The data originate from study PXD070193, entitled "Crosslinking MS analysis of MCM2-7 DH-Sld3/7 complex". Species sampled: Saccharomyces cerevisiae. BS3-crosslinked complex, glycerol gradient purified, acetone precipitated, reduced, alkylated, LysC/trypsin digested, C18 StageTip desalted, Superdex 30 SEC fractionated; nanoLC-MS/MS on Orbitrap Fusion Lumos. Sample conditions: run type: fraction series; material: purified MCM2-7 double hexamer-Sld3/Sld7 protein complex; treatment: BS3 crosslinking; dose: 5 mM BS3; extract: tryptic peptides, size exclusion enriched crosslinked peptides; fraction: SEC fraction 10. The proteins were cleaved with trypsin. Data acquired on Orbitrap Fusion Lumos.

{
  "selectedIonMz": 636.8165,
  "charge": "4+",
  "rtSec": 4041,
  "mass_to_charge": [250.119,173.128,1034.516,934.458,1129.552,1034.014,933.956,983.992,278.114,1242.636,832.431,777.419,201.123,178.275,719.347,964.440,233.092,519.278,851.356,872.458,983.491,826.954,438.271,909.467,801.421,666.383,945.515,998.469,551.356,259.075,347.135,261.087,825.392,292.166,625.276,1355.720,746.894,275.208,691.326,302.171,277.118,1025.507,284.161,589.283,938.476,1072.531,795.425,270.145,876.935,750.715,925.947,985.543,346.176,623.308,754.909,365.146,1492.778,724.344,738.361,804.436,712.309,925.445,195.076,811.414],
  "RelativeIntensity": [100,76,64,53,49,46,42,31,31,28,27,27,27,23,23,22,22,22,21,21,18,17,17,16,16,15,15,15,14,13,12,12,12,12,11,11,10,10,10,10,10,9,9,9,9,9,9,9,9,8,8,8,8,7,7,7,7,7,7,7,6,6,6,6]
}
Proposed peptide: NYSLTVNMEHLIGYNEDIYKK, 99%
Chemical formula: C114H174N28O36S; Matched intensity: 67%; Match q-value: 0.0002; From protein: Minichromosome maintenance protein 5 (MCM5, P29496)
Explained peaks:
a2: 250.12
internal SL-CO: 173.13
y17++ 13C: 1034.52
y15++ 13C: 934.46
y9: 1129.55
y17++: 1034.01
y15++: 933.96
y16++ 13C: 983.99
b2: 278.11
y10: 1242.64
y6-H2O: 777.42
internal SL: 201.12
y16++: 983.49
y3: 438.27
y7: 909.47
y5: 666.38
y4: 551.36
b3-H2O: 347.14
b2-NH3: 261.09
internal YK: 292.17
y11: 1355.72
y12++: 746.89
y2: 275.21
internal SLT: 302.17
y17-NH3++: 1025.51
internal SLT-H2O: 284.16
y8: 1072.53
y6: 795.43
y14++: 876.94
y15-NH3++ 13C: 925.95
b3: 365.15
y12: 1492.78
y15-NH3++: 925.45
y13++: 811.41